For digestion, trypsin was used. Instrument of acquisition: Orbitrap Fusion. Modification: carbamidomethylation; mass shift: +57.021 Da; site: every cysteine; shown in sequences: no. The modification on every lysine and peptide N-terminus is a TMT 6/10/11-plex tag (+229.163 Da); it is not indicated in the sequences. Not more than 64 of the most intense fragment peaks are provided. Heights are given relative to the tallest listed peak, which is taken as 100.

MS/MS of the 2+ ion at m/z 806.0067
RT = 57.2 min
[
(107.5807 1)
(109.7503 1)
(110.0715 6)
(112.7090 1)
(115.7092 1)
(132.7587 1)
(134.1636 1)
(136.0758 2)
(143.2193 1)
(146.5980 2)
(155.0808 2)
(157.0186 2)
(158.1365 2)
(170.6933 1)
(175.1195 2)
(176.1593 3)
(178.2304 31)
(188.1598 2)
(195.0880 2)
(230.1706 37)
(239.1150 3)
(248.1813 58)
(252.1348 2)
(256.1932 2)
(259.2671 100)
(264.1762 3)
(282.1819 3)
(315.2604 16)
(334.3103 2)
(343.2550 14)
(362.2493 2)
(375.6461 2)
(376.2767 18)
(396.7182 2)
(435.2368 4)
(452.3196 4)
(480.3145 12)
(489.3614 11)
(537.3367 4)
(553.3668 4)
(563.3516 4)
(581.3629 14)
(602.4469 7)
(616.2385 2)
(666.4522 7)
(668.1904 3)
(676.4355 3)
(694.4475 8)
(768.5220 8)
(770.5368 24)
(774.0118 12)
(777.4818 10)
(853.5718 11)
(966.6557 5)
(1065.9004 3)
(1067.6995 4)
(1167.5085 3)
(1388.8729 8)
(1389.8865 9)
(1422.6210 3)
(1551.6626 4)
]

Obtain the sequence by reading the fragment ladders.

The 2+ precursor at m/z 806.0067 corresponds to a neutral mass of 1609.999 Da.

y series | from C-terminus | start H2O + H+ (19.018):
y1 376.2767: +357.2589 = K(+229.16)
y2 489.3614: +113.0847 = L/I
y3 602.4469: +113.0855 = L/I
y5 770.5368: +168.0899 = a gap, perhaps A + P
The last y ion falls 840.47 short of MH+, which corresponds to a gap, left open

b fragments, read from the N-terminus, starting with one proton (1.007):
b1 343.2550: +342.2477 = L/I with the terminal +229.16
b2 480.3145: +137.0595 = H
b3 581.3629: +101.0484 = T
b4 694.4475: +113.0846 = L/I

Between the cleavages of b 694.4475 and y 770.5368, by the precursor mass: 147.03 = M(+15.99)

The steps fix LHTLM(ox){168.0899}LLK, where a mass stands for residues that they leave open. Read L as L or I.

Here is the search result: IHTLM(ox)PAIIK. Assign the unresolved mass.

PA weighs 168.090, for the gap of 168.0899.
Calculated mass 1610.000 Da; observed 1609.999 Da.

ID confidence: very strong, 99%
What each peak is: 110.0715 [immonium H], 230.1706 [intact tag], 282.1819 [internal PAI], 315.2604 [a(1)], 343.2550 [b(1)], 376.2767 [y(1)], 452.3196 [a(2)], 480.3145 [b(2)], 489.3614 [y(2)], 553.3668 [a(3)], 563.3516 [b(3)-18], 581.3629 [b(3)], 602.4469 [y(3)], 666.4522 [a(4)], 676.4355 [b(4)-18], 694.4475 [b(4)], 770.5368 [y(5)], 774.0118 [prec-64^2], 777.4818 [b(5)-64], 853.5718 [y(6)-64], 966.6557 [y(7)-64], 1067.6995 [y(8)-64]